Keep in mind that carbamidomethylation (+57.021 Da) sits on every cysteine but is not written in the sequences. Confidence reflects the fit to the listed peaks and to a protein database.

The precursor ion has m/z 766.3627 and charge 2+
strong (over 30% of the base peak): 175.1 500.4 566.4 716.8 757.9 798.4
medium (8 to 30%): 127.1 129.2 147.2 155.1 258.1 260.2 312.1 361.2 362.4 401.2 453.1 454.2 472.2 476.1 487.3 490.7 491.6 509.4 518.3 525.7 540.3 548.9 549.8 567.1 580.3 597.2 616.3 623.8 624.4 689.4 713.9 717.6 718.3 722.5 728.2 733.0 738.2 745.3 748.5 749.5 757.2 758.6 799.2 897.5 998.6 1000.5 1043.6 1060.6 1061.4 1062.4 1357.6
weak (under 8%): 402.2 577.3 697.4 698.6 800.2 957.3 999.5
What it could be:
- GPMDASVEEEGVRR, secure, 99%
Precursor mass error: +0.8 ppm | Share of listed intensity explained: 31% | Bond coverage: 8 of 13 | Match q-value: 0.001
Peaks accounted for: 175.1 y1, 487.3 y4, 616.3 y5, 745.3 y6, 1060.6 y9, 566.4 y10 2+, 623.8 y11 2+, 689.4 y12 2+, 155.1 b2, 401.2 b4, 472.2 b5, 1357.6 b13, 127.1 a2, 258.1 a3, 757.2 p-H2O 2+

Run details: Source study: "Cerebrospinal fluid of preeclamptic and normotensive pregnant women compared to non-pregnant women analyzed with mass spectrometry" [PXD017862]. The sample was obtained from Homo sapiens. The sample: material: cerebrospinal fluid; clinical group: non-pregnant. Digestion of the proteins employed trypsin. The instrument was Orbitrap Fusion Lumos, and the fragmentation method was HCD. Fragments were measured at unit resolution, so match them within 0.5 m/z.